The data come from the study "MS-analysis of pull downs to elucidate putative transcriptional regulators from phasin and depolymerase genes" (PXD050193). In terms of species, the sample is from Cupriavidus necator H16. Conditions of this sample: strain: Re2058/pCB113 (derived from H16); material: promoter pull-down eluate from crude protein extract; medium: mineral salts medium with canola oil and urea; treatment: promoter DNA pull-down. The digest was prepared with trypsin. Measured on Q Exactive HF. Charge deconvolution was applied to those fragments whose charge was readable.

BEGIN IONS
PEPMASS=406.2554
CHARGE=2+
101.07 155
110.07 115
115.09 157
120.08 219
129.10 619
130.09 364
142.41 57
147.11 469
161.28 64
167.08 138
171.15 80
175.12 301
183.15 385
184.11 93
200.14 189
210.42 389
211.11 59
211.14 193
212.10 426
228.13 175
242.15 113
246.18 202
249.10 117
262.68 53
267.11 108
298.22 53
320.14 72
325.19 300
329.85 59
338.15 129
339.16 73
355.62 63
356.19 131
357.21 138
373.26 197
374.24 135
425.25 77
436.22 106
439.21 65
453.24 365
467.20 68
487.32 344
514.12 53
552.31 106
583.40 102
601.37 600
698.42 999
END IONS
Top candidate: LPNLQVK 99%
Modifications: none | Elemental formula: C37H66N10O10 | Precursor error: -0.1 ppm | Source protein: ABC-type transporter, periplasmic component: PAAT family (H16_A0472, Q0KEE9) | Species: Cupriavidus necator | Observed mass: 810.496 Da | Order not fixed by the main ion series: none
Peaks accounted for: imm(Q) at 101.07; y1-H2O at 129.10; y1-NH3 at 130.09; y1 at 147.11; a2 at 183.15; internal-PN-CO at 184.11; internal-NL-CO at 200.14; b2 at 211.14; internal-PN at 212.10; internal-NL at 228.13; internal-LQ at 242.15; y2 at 246.18; b3 at 325.19; y3-NH3 at 357.21; y3 at 374.24; internal-PNLQ at 453.24; y4 at 487.32; internal-PNLQV at 552.31; y5 at 601.37; y6 at 698.42